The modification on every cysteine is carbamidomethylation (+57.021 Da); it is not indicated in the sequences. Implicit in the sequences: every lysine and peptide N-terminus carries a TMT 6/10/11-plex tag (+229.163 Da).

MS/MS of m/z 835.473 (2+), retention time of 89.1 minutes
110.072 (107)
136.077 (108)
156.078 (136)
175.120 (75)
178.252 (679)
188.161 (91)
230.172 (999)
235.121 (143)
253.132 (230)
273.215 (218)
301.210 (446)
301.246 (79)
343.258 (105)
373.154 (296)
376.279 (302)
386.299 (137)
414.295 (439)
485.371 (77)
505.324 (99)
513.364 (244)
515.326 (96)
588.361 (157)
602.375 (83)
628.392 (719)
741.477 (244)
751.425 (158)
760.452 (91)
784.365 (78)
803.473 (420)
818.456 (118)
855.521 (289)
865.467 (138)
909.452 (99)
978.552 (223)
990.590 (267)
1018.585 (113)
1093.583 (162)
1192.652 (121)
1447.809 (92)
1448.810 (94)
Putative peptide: ALVDLNYM(+15.99)EK (0.99)
Elemental formula: C69[13C]8H126N14[15N]2O22S
Calculated mass: 1668.9162 Da
Share of listed intensity explained: 69%
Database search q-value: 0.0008
Source protein: DEAD/DEAH box helicase domain protein (Dhaf_3073, B8G035)
Termini: one end was not made by the enzyme
Peak annotations:
mz,ion
136.077,immonium Y
230.172,intact tag
273.215,a1
301.210,b1
376.279,y1
386.299,a2
414.295,b2
485.371,a3
505.324,y2
513.364,b3
588.361,y3-CH4SO
628.392,b4
741.477,b5
751.425,y4-CH4SO
803.473,precursor-CH4SO++
855.521,b6
865.467,y5-CH4SO
978.552,y6-CH4SO
990.590,a7
1018.585,b7
1093.583,y7-CH4SO
1192.652,y8-CH4SO

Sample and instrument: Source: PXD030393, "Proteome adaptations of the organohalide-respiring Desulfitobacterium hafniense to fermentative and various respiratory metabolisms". Species: Desulfitobacterium hafniense DCB-2. The sample: strain: DCB-2; material: cells; extract: OFF-Gel peptide fraction; fraction: 02. Digestion enzyme: trypsin. How were the spectra acquired? On Orbitrap Fusion Lumos, using HCD.